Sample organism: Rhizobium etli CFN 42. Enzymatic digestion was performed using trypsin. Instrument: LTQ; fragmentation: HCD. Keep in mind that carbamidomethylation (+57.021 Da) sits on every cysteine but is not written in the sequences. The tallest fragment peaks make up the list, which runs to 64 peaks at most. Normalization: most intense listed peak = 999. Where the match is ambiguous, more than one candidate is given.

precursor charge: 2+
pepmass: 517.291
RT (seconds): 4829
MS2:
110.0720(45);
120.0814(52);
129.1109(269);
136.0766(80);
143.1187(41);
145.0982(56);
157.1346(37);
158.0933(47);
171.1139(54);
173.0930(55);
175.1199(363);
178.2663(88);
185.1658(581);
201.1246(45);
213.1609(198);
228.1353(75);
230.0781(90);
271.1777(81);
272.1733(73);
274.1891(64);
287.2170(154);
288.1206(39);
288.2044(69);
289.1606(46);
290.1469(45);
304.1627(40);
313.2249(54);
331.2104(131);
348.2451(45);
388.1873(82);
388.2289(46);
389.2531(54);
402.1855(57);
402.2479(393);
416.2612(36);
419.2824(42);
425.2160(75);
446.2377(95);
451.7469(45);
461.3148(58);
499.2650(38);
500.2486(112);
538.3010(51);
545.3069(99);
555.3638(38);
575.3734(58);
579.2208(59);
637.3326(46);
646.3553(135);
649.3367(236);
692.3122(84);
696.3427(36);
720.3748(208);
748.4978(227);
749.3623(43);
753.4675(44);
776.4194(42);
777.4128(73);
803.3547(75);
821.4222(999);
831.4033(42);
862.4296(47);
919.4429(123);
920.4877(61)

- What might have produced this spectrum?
  #1 LVTAMETIR - 99%

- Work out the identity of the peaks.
  821.42 -> y7, 185.17 -> a2, 175.12 -> y1, 649.34 -> y5, 720.37 -> y6, 213.16 -> b2, 271.18 -> y2-NH3, 288.20 -> y2, 920.49 -> y8, 145.10 -> internal-TA-CO, 173.09 -> internal-TA, 389.25 -> y3, 158.09 -> y1-NH3, 451.75 -> y8-H2O++, 201.12 -> internal-VT

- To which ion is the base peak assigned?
  Identity of m/z 821.4222: y7 - the last 7 residues (TAMETIR), charge 1+.

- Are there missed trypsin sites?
  It has none.

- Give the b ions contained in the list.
  b2.